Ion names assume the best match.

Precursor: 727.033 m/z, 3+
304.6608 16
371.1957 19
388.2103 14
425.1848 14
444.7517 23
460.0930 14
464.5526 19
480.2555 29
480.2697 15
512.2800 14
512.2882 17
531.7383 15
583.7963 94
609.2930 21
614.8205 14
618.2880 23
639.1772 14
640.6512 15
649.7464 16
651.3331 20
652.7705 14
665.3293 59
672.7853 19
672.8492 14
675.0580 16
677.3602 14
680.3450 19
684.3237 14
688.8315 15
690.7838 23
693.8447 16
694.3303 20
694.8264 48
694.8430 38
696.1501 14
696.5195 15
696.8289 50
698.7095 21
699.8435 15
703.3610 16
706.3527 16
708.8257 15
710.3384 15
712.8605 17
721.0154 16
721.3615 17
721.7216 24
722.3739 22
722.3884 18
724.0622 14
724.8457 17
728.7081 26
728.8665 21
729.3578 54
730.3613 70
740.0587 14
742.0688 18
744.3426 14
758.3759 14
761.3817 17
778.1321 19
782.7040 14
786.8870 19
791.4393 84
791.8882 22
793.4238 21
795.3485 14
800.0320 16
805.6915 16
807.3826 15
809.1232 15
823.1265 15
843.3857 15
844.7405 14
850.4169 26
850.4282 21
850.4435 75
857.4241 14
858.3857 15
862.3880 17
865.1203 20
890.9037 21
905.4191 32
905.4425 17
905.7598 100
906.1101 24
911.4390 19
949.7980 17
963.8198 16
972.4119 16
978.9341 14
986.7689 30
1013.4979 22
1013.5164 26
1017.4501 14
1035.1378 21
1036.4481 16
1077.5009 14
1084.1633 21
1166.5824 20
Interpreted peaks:
ion	m/z
b10^2+	583.7963
b7	791.4393
y8	850.4435
b11^2+	665.3293
b13^2+	729.3578
y12^2+	694.8264
y4	480.2555
b15^2+	850.4169
b8^2+	444.7517
y9	1013.4979
y7	793.4238
y5	609.2930
b10	1166.5824
int. GALE	371.1957
y6	722.3884
y16-17^2+	905.4425
prec-17^3+	721.3615
b12^2+	693.8447
prec-18^3+	721.0154
y7-18^2+	388.2103
y15^2+	857.4241
Proposed peptide: KHSLPDLPYDYGALEPHIN
Probability: 0.99
Chemical formula: C100H147N25O30
Theoretical neutral mass: 2178.0746 Da
Bonds covered: 9 of 18
Source protein: Superoxide dismutase [Mn], mitochondrial (Sod2, P09671)
Organism: Mus musculus
Measured neutral mass: 2178.077 Da

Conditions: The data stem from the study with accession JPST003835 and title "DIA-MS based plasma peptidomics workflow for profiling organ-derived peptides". Biological source: Mus musculus. The study builds a DIA-MS peptidomics workflow for mouse plasma, using organ-derived peptides to make empirical spectral libraries. Peptide extracts from plasma and eleven organs were acquired by DDA and DIA, used to build libraries, and then applied to plasma DIA data. Sample conditions: material: liver; extract: endogenous peptide extract. No protease step here; the peptides were measured undigested. Tandem mass spectra were obtained on timsTOF HT.